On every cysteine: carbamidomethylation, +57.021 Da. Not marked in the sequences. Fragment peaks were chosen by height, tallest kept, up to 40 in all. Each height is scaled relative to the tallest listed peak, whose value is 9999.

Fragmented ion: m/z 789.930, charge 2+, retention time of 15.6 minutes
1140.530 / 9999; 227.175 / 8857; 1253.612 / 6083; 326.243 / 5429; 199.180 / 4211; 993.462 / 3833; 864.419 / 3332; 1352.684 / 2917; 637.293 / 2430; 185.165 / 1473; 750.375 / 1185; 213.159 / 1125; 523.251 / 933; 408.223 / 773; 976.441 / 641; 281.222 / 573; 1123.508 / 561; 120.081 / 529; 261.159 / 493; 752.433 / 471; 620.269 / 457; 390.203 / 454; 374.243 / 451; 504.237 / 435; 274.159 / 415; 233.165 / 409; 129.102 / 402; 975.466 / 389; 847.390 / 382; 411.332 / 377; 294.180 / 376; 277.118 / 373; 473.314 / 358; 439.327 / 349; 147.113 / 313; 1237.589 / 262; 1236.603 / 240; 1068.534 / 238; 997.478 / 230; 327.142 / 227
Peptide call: LLVIFENINDNFK
Estimated confidence: 99%
Lower-ranked matches: nothing close
Mods: none | Chemical formula: C74H115N17O21 | Calculated mass: 1577.8453 Da | Share of listed intensity explained: 94% | Backbone bonds with an ion: 11 of 12 | Precursor neutral mass: 1577.845 Da
Annotation:
- 147.11: y1
- 294.18: y2
- 408.22: y3
- 523.25: y4
- 637.29: y5
- 750.38: y6
- 864.42: y7
- 993.46: y8
- 1140.53: y9
- 1253.61: y10
- 1352.68: y11
- 227.18: b2
- 326.24: b3
- 439.33: b4
- 129.10: y1-H2O
- 620.27: y5-NH3
- 847.39: y7-NH3
- 976.44: y8-NH3
- 1123.51: y9-NH3
- 199.18: a2
- 411.33: a4
- 185.17: LV-CO internal
- 213.16: LV internal
- 233.17: IF-CO internal
- 261.16: IF internal
- 277.12: FE internal
- 390.20: IFE internal
- 473.31: LVIF internal
- 120.08: immonium F

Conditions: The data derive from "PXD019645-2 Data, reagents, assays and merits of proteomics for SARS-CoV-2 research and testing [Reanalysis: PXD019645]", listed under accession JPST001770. The peptides come from proteins digested with trypsin. Tandem mass spectra were obtained on Orbitrap Fusion Lumos.